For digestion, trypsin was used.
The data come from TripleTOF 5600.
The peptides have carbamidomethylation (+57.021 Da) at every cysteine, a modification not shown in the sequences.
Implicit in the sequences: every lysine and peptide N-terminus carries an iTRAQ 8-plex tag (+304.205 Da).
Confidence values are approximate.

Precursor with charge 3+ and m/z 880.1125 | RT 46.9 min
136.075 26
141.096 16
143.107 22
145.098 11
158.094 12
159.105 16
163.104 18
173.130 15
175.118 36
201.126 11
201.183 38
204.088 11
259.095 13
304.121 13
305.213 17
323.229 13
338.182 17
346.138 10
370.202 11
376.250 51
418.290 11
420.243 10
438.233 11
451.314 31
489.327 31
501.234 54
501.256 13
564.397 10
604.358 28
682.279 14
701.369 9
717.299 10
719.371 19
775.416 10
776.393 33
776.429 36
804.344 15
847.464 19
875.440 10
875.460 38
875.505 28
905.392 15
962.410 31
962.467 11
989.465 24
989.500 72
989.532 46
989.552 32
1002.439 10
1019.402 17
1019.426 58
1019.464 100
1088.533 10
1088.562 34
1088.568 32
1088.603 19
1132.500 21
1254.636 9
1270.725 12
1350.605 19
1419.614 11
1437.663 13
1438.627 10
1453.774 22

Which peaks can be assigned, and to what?
mz,ion
175.118,y1
338.182,y2
501.256,y3
804.344,y6
905.392,y7
962.410,y8
1019.426,y9
1350.605,y12
376.250,b1
489.327,b2
604.358,b3
875.460,b6
989.532,b7
1088.603,b8
158.094,y1-NH3
1419.614,y13-H2O
701.369,b4-H2O
136.075,immonium Y
305.213,whole tag

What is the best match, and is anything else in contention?
AIDDGVNVLSMSIGGTSTDYYR 0.99

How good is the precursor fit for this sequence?
With a calculated m/z of 880.1039, the error comes to +9.8 ppm.